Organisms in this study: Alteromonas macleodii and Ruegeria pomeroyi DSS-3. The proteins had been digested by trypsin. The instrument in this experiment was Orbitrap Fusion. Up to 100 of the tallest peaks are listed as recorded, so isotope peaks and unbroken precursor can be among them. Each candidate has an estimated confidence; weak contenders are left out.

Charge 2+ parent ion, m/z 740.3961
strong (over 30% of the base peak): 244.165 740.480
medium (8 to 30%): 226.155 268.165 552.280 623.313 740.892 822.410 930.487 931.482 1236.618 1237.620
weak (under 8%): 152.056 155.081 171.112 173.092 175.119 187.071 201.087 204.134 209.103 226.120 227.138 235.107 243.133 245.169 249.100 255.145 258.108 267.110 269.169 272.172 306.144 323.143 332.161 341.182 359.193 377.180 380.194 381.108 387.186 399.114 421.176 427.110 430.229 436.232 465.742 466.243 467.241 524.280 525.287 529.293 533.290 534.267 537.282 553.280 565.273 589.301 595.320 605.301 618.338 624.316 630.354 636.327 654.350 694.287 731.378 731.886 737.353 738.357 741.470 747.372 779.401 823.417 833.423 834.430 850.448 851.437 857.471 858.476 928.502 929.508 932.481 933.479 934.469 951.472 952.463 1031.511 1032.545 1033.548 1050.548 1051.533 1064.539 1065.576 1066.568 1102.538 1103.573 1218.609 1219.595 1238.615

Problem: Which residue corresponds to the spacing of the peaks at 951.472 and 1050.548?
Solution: A difference of 99.076 is observed; it matches valine (V), residue mass 99.068.

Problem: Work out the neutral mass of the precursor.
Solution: 1478.778 Da = 2 × (m/z − 1.00728).

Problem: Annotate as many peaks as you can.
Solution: 244.165 [y2], 359.193 [y3], 430.229 [y4], 529.293 [y5], 630.354 [y6], 857.471 [y8], 928.502 [y9], 1065.576 [y10], 533.290 [y10²⁺], 654.350 [y12²⁺], 173.092 [b2], 552.280 [b5], 623.313 [b6], 737.353 [b7], 850.448 [b8], 951.472 [b9], 1050.548 [b10], 1236.618 [b12], 226.155 [y2-H2O], 227.138 [y2-NH3], 341.182 [y3-H2O], 524.280 [y10-H2O²⁺], 589.301 [y11-NH3²⁺], 155.081 [b2-H2O], 268.165 [b3-H2O], 534.267 [b5-H2O], 605.301 [b6-H2O], 833.423 [b8-NH3], 933.479 [b9-H2O], 934.469 [b9-NH3], 467.241 [b9-H2O²⁺], 1032.545 [b10-H2O], 1103.573 [b11-H2O], 1218.609 [b12-H2O], 1219.595 [b12-NH3], 595.320 [a6], 731.378 [p-H2O²⁺], 171.112 [internal VA], 187.071 [internal AD], 209.103 [internal HA], 243.133 [internal LE], 249.100 [internal EH-H2O], 267.110 [internal EH], 323.143 [internal HAN], 380.194 [internal LEH], 387.186 [internal TVAD], 436.232 [internal HANL], 245.169 [y2 13C], 269.169 [b3-H2O 13C], 553.280 [b5 13C], 624.316 [b6 13C], 731.886 [p-H2O²⁺ 13C], 738.357 [b7 13C], 834.430 [b8-NH3 13C], 858.476 [y8 13C], 929.508 [y9 13C], 1033.548 [b10-H2O 13C], 1237.620 [b12 13C], 1238.615 [b12 13C2]

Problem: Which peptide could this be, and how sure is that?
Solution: ATLEHANLTVADPK [99%]

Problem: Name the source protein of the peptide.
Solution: Glyoxalase family protein (SPO0313, Q5LXA3, Ruegeria pomeroyi), residues 3 to 16.

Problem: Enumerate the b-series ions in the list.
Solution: b2, b5, b6, b7, b8, b9, b10 and b12.

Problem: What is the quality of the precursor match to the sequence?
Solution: The deviation from the calculated m/z of 740.3937 is +3.2 ppm.